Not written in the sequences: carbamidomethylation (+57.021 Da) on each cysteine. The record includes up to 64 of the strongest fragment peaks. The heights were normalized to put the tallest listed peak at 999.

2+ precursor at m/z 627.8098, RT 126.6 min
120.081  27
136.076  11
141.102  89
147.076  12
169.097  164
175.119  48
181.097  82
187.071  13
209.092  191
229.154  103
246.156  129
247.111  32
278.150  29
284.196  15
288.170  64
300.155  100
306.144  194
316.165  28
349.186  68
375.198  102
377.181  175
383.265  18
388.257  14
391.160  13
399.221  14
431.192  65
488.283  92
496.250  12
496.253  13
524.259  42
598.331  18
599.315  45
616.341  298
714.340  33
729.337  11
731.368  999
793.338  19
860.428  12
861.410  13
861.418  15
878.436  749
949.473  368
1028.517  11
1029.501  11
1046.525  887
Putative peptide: (-17.03)-QPPAFDQLEAR
Conf.: 99%
Next best: nothing close
Mods: cyclisation to pyroglutamate on the N-terminus
Share of listed intensity explained: 91%
Backbone bonds with an ion: 9 of 10
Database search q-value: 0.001
Protein: ATP synthase subunit beta (atpD, A0A6N2T5C1)
Residues: 135-145
Organism: Schaalia odontolytica
Neutral mass: 1253.605 Da
Interpreted peaks:
m/z 120.081: F immonium
m/z 141.102: int PA-28
m/z 169.097: int PA
m/z 175.119: y1
m/z 181.097: a2
m/z 209.092: b2
m/z 246.156: y2
m/z 278.150: a3
m/z 306.144: b3
m/z 316.165: int PAF
m/z 349.186: a4
m/z 375.198: y3
m/z 377.181: b4
m/z 391.160: int FDQ
m/z 431.192: int PAFD
m/z 488.283: y4
m/z 598.331: y5-18
m/z 599.315: y5-17
m/z 616.341: y5
m/z 714.340: y6-17
m/z 731.368: y6
m/z 860.428: y7-18
m/z 861.410: y7-17
m/z 878.436: y7
m/z 949.473: y8
m/z 1028.517: y9-18
m/z 1029.501: y9-17
m/z 1046.525: y9

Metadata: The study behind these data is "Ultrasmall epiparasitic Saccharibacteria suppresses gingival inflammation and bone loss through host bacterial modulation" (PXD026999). The sample was sourced from Schaalia odontolytica. Recorded for this sample: material: cell wall; medium: brain heart infusion (BHI) broth; time: 24 h growth; extract: mutanolysin-released cell wall proteins. Digestion of the proteins employed trypsin. Instrument used: Orbitrap Fusion.